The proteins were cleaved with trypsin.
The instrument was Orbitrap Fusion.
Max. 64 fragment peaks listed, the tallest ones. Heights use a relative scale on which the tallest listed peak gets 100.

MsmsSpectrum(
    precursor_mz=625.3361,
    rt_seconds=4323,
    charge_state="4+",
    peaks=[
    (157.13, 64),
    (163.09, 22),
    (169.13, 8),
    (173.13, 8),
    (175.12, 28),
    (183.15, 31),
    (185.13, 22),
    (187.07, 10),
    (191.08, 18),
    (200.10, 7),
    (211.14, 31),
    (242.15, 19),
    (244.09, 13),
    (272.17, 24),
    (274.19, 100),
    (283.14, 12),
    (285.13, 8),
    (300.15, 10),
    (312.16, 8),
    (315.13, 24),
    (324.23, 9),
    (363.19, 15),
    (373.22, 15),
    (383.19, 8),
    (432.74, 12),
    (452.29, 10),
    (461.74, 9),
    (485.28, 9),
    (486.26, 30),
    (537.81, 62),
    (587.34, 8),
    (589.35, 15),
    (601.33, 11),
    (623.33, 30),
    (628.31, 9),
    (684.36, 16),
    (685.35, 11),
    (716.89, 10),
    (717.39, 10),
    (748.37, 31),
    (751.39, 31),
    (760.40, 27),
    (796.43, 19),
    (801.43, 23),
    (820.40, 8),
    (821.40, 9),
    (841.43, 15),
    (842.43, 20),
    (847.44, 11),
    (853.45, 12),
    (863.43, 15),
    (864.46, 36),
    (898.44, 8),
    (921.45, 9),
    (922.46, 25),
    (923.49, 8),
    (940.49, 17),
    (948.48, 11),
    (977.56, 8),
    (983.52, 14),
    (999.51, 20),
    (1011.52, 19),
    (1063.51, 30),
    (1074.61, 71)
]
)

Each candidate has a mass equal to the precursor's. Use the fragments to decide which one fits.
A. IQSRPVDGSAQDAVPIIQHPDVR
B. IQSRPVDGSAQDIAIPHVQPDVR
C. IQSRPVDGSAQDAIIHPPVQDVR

A fits best. Match counts for b and y ions: 17 for A, 10 for B and 9 for C.

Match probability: 90%
Ion assignments: 175.12 y1, 183.15 PI-28 internal, 187.07 DA internal, 200.10 AQ internal, 211.14 PI internal, 242.15 b2, 244.09 QD internal, 274.19 y2, 312.16 y5^2, 315.13 AQD internal, 324.23 PII internal, 383.19 DAVP internal, 432.74 y7^2, 452.29 PIIQ internal, 461.74 b9-18^2, 485.28 b4, 537.81 y9^2, 587.34 y10^2, 623.33 y5, 751.39 y6, 796.43 b7, 847.44 y7-17, 853.45 b8, 864.46 y7, 940.49 b9, 977.56 y8, 983.52 a10, 1011.52 b10, 1074.61 y9